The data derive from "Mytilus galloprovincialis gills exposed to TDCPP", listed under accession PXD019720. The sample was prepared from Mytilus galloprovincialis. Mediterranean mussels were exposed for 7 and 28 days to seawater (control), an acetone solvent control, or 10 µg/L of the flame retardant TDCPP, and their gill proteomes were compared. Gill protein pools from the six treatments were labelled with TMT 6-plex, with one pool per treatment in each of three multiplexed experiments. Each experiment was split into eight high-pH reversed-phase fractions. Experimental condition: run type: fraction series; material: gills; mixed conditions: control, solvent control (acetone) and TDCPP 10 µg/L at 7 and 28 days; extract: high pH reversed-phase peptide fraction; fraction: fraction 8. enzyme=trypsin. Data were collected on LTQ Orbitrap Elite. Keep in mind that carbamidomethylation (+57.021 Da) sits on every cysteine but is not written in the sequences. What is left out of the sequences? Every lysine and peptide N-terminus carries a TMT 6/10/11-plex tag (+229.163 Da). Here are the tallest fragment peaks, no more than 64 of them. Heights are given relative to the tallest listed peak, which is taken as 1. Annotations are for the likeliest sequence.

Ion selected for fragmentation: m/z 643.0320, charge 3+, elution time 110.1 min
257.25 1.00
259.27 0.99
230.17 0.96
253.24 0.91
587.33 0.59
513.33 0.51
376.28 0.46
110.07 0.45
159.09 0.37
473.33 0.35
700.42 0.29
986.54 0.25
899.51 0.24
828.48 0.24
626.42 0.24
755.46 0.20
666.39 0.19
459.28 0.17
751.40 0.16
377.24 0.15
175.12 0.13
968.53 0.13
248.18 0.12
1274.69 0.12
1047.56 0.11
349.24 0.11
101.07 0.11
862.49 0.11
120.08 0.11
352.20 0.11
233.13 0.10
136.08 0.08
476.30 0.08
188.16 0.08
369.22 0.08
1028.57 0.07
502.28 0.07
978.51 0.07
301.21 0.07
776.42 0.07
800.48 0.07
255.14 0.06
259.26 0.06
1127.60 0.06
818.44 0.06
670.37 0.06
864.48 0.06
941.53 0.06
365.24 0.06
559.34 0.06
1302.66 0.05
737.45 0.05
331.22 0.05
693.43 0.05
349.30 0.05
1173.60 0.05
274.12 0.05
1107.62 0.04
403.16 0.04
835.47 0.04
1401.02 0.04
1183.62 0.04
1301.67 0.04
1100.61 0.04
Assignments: 376.28 -> y1 +K, 513.33 -> y2 +H, 626.42 -> y3 +L, 755.46 -> y4 +E, 941.53 -> y5 +W, 1028.57 -> y6 +S, 331.22 -> b1 +T, 459.28 -> b2 +Q, 587.33 -> b3 +Q, 700.42 -> b4 +L, 828.48 -> b5 +Q, 899.51 -> b6 +A, 986.54 -> b7 +S, 1301.67 -> b9 +WE, 737.45 -> y4-H2O, 369.22 -> y4-H2O²⁺, 968.53 -> b7-H2O, 559.34 -> a3, 800.48 -> a5, 403.16 -> int(SWE), 101.07 -> imm. Q, 110.07 -> imm. H, 159.09 -> imm. W, 230.17 -> tag ion
Matches: {"TQQLQASWELHK": "99%"}
Molecular formula: C81[13C]8H141N21[15N]2O24
Theoretical neutral mass: 1926.0729 Da
Mass error: +0.7 ppm
Explained intensity: 48%
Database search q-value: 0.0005
Source protein: Spectrin beta chain (MGAL_10B079156, A0A8B6DFL6)
Position in protein: 1805-1816
Measured neutral mass: 1926.074 Da
Order not shown by the fragments: none